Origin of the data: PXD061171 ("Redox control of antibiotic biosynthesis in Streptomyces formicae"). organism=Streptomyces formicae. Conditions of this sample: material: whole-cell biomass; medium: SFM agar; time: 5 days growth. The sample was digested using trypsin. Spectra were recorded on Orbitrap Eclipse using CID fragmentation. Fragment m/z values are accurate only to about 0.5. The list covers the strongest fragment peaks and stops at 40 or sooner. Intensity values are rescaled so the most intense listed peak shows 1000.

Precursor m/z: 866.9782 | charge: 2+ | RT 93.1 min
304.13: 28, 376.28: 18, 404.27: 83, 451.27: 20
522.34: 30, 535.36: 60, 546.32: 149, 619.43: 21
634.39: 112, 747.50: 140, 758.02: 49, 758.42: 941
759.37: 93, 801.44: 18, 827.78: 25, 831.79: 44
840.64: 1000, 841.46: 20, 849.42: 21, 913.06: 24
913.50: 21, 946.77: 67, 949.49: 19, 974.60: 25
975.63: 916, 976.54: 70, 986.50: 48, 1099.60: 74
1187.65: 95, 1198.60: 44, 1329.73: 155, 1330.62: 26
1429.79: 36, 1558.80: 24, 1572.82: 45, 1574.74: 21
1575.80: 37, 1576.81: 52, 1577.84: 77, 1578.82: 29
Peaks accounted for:
304.13	y_2 +ER
546.32	y_4 +LE
758.42	y_6 +PD
986.50	y_8 +LD
1099.60	y_9 +I
1198.60	y_10 +V
1329.73	y_11 +M
404.27	b_1 +(tmtpro)-V
535.36	b_2 +M
634.39	b_3 +V
747.50	b_4 +I
975.63	b_6 +LD
1187.65	b_8 +PD
1429.79	b_10 +LE
1558.80	b_11 +E
376.28	a_1
759.37	y_6 isotope
976.54	b_6 isotope
1330.62	y_11 isotope
Match: (tmtpro)-VMVILDPDLEER, 0.99
Formula: C70[13C]7H130N16[15N]2O24S | Precursor mass error: +1.0 ppm | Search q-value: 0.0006 | Species: Streptomyces formicae